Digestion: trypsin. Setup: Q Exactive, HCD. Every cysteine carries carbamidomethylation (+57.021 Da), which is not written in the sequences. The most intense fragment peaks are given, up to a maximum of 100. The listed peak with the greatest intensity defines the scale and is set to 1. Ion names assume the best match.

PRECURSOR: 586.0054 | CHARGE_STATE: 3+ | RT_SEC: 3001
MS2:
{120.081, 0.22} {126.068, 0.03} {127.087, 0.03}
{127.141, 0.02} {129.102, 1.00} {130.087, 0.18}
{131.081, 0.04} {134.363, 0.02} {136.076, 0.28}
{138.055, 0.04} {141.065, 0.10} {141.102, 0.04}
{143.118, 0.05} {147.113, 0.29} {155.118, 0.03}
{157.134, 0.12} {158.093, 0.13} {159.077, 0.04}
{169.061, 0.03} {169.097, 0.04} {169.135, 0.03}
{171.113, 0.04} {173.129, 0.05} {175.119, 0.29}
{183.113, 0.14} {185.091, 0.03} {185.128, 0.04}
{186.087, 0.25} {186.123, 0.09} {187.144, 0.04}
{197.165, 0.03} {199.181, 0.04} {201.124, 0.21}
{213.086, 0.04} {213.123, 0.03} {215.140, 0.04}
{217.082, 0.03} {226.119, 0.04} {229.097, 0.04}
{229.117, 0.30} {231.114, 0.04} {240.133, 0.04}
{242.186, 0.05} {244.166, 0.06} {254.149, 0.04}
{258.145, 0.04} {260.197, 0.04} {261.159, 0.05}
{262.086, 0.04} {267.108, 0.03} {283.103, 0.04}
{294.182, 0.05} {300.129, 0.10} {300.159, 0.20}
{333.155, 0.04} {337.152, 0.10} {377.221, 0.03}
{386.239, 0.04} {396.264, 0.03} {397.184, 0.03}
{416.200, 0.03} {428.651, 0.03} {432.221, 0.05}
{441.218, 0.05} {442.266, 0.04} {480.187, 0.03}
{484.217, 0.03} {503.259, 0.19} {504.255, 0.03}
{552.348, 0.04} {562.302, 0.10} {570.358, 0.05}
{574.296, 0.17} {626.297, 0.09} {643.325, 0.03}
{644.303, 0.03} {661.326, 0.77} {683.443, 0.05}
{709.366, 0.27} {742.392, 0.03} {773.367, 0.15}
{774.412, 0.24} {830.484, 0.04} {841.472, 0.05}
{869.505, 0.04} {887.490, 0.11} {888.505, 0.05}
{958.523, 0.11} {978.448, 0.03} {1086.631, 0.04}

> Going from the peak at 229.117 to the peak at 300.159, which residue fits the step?
Observed 71.042, residue mass 71.037, matched to alanine (A).

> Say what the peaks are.
175.119 → y1
432.221 → y3
503.259 → y4
574.296 → y5
661.326 → y6
774.412 → y7
887.490 → y8
958.523 → y9
1086.631 → y10
229.117 → b2
300.159 → b3
869.505 → b8
158.093 → y1-NH3
643.325 → y6-H2O
644.303 → y6-NH3
201.124 → a2
386.239 → internal KEK
442.266 → internal ALKE

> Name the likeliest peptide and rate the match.
1. LDALKEKALISAAQER 99%

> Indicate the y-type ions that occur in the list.
y1, y3, y4, y5, y6, y7, y8, y9 and y10.

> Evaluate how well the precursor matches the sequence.
m/z calculated: 586.0036. Resulting error: +3.0 ppm.